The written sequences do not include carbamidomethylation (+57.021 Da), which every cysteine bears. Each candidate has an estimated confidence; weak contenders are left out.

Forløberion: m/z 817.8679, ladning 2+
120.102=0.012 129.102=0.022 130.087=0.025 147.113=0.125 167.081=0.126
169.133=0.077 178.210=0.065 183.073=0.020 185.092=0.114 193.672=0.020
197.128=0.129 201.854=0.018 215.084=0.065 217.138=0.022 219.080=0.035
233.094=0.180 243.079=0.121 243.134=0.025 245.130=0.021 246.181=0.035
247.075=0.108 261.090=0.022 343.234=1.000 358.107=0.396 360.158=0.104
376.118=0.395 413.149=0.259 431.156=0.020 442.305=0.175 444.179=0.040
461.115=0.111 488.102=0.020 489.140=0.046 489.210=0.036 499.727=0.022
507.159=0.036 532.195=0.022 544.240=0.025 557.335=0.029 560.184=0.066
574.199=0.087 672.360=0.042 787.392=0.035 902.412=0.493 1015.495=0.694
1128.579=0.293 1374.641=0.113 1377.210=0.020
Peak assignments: 129.102 y1-H2O, 130.087 y1-NH3, 147.113 y1, 169.133 internal VP-CO, 197.128 internal VP, 217.138 internal ML-CO, 219.080 internal MD-CO, 233.094 a2, 243.079 b2-H2O, 245.130 internal ML, 246.181 y2, 247.075 internal MD, 261.090 b2, 343.234 y3, 358.107 b3-H2O, 360.158 internal DML, 376.118 b3, 442.305 y4, 461.115 internal DDDD, 489.140 b4-H2O, 507.159 b4, 557.335 y5, 672.360 y6, 787.392 y7, 902.412 y8, 1015.495 y9, 1128.579 y10, 1374.641 y12
Best candidate: EMDMLIDDDDVPVK (prob. 99%)
Modifications: none
Theoretical neutral mass: 1633.7215 Da
Mass error: -0.2 ppm
Matched intensity: 82%
Protein: ATP-dependent RNA helicase (LOC113494392, A0A7E5VJX9)
Taxon: Trichoplusia ni
Observed mass: 1633.721 Da

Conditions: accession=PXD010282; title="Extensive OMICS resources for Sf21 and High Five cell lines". Species listed for the study: Spodoptera frugiperda and Trichoplusia ni. The sample: strain: High Five; material: cells; extract: tryptic peptides, high pH reversed-phase prefractionated; method: MaxQuant Andromeda peak list, HCD FTMS. enzyme=trypsin. Peaks come from MaxQuant's processed lists, in which most multiply charged fragments are given as 1+.